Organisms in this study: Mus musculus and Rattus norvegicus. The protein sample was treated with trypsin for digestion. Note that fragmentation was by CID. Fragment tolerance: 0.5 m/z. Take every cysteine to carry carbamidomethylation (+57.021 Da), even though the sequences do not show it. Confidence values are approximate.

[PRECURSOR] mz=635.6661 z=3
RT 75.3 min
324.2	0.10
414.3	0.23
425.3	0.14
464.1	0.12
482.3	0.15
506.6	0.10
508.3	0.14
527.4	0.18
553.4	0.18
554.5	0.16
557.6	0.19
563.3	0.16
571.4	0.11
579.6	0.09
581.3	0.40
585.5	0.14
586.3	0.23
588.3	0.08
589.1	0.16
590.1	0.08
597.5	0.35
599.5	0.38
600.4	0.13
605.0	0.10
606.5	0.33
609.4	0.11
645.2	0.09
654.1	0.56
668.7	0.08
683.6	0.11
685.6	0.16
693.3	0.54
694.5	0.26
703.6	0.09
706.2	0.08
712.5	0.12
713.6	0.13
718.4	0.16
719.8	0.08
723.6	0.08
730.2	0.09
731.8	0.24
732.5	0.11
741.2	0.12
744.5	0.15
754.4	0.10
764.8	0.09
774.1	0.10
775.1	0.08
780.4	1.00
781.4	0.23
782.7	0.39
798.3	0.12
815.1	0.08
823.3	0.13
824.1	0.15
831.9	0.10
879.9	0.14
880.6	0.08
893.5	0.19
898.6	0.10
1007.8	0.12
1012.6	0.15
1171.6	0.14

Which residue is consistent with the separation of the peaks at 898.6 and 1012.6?
Measured gap 114.0 versus residue mass 114.0: a match to asparagine (N).

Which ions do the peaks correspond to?
* 324.2 = b3-H2O
* 425.3 = b4-H2O
* 482.3 = b5-H2O
* 563.3 = b10++
* 571.4 = a6
* 581.3 = b6-H2O
* 588.3 = y5-H2O or y10-H2O++
* 597.5 = y10++
* 599.5 = b6
* 600.4 = b6 13C
* 606.5 = y5
* 654.1 = y11++
* 693.3 = y6
* 703.6 = y12++
* 712.5 = b7
* 731.8 = y13++
* 780.4 = y7
* 781.4 = y7 13C
* 782.7 = y14++
* 831.9 = y15++
* 879.9 = b16++
* 893.5 = y8
* 898.6 = b8
* 1012.6 = b9

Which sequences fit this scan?
ELVTGVLWNLSSCDALK (99%)

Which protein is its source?
Catenin delta-2 (Ctnnd2, O35927, Mus musculus), residues 652 to 668 (not unique: other genes encoding it, 2).

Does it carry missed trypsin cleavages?
None.